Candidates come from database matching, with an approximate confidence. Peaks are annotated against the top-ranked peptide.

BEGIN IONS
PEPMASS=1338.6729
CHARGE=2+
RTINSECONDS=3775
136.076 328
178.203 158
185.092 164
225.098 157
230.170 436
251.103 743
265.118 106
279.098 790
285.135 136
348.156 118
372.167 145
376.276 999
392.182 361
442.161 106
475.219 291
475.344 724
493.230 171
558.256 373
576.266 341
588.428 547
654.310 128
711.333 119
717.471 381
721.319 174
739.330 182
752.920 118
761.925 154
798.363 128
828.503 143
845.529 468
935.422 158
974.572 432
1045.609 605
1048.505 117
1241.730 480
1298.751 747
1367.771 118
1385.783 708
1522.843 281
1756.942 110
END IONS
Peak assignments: y1 376.276, y2 475.344, y3 588.428, y4 717.471, y5 845.529, y6 974.572, y7 1045.609, y9 1241.730, y10 1298.751, y11 1385.783, y12 1522.843, y12++ 761.925, y14 1756.942, b2 279.098, b3 392.182, b4 493.230, y5-NH3 828.503, y11-H2O 1367.771, y12-H2O++ 752.920, b4-H2O 475.219, b5-H2O 576.266, b6-H2O 739.330, a2 251.103, internal HS 225.098, internal TY 265.118, internal FH 285.135, internal SFH 372.167, internal PVAEQE 654.310, Imm-Y 136.076, cleaved tag 230.170
Candidates:
  DYLTTYYSFHSGPVAEQEIVK[+229.1629] - 0.99
PTMs: a TMT 6/10/11-plex tag on K21 | Intensity explained: 88% | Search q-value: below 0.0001 | Species: Mus musculus | Measured neutral mass: 2675.331 Da | Order taken from the database: D1-Y2, T5-Y7, S8-F9, P13-V14

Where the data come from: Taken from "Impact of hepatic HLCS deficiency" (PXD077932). Organism of origin: Mus musculus. The protease used was trypsin. Instrument and fragmentation method: Orbitrap Fusion Lumos, HCD.